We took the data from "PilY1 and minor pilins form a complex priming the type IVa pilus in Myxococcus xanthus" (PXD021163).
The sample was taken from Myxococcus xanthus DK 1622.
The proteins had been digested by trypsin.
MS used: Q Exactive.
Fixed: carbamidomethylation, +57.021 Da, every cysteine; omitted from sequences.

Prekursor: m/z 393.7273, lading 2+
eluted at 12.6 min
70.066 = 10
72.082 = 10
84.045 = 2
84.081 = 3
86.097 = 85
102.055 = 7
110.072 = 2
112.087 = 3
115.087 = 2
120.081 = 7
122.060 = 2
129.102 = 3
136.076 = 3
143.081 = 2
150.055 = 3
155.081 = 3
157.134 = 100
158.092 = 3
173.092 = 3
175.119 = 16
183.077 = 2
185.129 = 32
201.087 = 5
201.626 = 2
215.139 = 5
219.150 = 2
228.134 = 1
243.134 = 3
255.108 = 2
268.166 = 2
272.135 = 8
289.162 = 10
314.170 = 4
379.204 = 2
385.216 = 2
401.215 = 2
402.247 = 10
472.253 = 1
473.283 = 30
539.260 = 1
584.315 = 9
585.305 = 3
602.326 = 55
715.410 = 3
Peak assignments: 157.13 [a2], 86.10 [imm L/I], 602.33 [y5], 185.13 [b2], 473.28 [y4], 175.12 [y1], 402.25 [y3], 289.16 [y2], 584.32 [y5-H2O], 272.14 [y2-NH3], 102.06 [imm E], 201.09 [EA internal], 215.14 [LE-CO internal], 314.17 [b3], 585.31 [y5-NH3], 243.13 [LE internal], 158.09 [y1-NH3], 173.09 [EA-CO internal], 112.09 [imm R-NH3], 715.41 [y6], 84.05 [imm E-H2O], 183.08 [EA-H2O internal], 385.22 [prec-NH3^2], 228.13 [IN internal]
Match: ALEAINR
Conf.: 99%
Theoretical neutral mass: 785.4396 Da
Precursor error: +0.6 ppm
Explained intensity: 86%
Bonds covered: 6 of 6
From protein: Inner membrane protein YqiK (MXAN_3571, Q1D6G2)
Protein positions: 323-329
Neutral mass: 785.440 Da
Residues whose order the peaks leave open: none